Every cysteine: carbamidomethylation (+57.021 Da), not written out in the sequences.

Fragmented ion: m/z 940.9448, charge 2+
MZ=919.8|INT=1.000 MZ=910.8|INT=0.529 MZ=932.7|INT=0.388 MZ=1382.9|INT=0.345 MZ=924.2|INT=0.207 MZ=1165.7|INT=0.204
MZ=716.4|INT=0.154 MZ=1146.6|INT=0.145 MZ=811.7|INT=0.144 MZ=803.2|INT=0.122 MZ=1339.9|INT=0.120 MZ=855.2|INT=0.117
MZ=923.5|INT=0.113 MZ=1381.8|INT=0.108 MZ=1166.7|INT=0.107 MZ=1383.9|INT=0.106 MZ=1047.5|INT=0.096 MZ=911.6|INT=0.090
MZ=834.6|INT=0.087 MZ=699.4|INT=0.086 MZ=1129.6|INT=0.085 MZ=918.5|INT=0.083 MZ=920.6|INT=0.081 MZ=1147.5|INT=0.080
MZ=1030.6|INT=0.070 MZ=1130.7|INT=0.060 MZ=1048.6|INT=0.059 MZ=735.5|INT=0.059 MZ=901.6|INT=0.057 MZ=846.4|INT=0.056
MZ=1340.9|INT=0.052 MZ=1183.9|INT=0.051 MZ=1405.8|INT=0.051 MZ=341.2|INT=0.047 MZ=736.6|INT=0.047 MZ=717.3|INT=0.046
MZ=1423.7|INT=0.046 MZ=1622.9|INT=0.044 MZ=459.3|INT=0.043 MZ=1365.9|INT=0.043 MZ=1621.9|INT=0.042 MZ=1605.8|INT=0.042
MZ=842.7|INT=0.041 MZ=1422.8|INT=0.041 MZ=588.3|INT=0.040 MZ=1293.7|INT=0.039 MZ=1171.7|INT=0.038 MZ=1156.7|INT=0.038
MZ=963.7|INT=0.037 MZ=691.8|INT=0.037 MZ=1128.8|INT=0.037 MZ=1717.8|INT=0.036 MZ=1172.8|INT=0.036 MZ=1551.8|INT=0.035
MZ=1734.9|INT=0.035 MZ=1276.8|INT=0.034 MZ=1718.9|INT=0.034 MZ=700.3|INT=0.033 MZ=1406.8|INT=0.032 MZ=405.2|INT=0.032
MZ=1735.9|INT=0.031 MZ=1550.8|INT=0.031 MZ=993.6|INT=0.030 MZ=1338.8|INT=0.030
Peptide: [+43.0058]-ERTGNDAMEVFEQALK
Assignment confidence: strong, 85%
Other candidates: -
Calculated mass: 1879.8734 Da
Mass error: +0.9 ppm
Matched intensity: 37%
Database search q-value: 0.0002
Protein: Small ribosomal subunit protein uS7 (rpsG, P21469)
Taxon: Bacillus subtilis
Order taken from the database: R2-D6, A7-M8
Interpreted peaks: 588.3 is y5+ | 699.4 is b6-NH3+ | 700.3 is b6-NH3+ 13C | 716.4 is b6+ | 717.3 is b6+ 13C | 735.5 is y6+ | 811.7 is b14++ | 834.6 is y7+ | 855.2 is y15++ | 918.5 is b8+ | 963.7 is y8+ | 1030.6 is b9-NH3+ | 1047.5 is b9+ | 1048.6 is b9+ 13C | 1129.6 is b10-NH3+ | 1130.7 is b10-NH3+ 13C | 1146.6 is b10+ | 1147.5 is b10+ 13C | 1165.7 is y10+ | 1166.7 is y10+ 13C | 1276.8 is b11-NH3+ | 1293.7 is b11+ | 1405.8 is b12-NH3+ | 1406.8 is b12-NH3+ 13C | 1422.8 is b12+ | 1423.7 is b12+ 13C | 1550.8 is b13+ | 1551.8 is b13+ 13C | 1621.9 is b14+ | 1622.9 is b14+ 13C | 1717.8 is b15-NH3+ | 1718.9 is b15-NH3+ 13C | 1734.9 is b15+ | 1735.9 is b15+ 13C

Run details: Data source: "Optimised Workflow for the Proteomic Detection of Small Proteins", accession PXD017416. The sample analysed here came from Bacillus subtilis subsp. subtilis str. 168. Experimental condition: strain: 168 trp+; material: cells; extract: Lys-C digest; method: LTQ Orbitrap Elite, CID. Peptides were fragmented with CID. Fragment tolerance: 0.5 m/z.